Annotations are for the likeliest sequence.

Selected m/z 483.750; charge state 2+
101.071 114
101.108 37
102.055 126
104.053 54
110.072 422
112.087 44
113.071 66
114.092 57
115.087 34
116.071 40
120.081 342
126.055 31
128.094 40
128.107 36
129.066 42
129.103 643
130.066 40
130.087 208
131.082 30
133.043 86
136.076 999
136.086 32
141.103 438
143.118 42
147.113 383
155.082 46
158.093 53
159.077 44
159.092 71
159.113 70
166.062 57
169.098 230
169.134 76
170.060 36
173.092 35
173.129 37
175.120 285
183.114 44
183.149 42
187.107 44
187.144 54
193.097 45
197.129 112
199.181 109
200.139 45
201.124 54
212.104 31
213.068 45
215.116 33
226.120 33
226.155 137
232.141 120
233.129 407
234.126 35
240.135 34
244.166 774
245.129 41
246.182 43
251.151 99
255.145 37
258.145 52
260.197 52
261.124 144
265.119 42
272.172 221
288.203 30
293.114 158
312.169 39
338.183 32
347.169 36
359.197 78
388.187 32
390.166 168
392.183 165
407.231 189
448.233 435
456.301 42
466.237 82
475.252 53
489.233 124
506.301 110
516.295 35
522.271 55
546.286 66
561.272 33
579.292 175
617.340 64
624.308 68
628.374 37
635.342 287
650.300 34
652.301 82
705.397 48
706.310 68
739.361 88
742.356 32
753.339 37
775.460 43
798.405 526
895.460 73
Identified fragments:
147.113: y1 +K
244.166: y2 +P
407.231: y3 +Y
506.301: y4 +V
635.342: y5 +E
798.405: y6 +Y
895.460: y7 +P
448.233: y7^2+
169.098: b2 +AP
129.103: y1-H2O
130.087: y1-NH3
226.155: y2-H2O
141.103: a2
390.166: int. PYE
392.183: int. YEV
489.233: int. PYEV
652.301: int. PYEVY
101.108: imm K
102.055: imm E
136.076: imm Y
Candidate: APYEVYPK
Assignment confidence: 99%
Modified residues: none
Cleavages seen: 7 of 7
Precursor neutral mass: 965.485 Da
Termini: one end was not made by the enzyme
Order not shown by the fragments: none

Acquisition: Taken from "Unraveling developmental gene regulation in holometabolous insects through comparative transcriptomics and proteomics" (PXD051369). The sample analysed here came from Bombyx mori. Sample details: material: whole animal; time: pupa, day 3 post-pupation; stage: pupa. Protease for the digest: trypsin. Mass spectrometer Orbitrap Exploris 480, fragmentation HCD.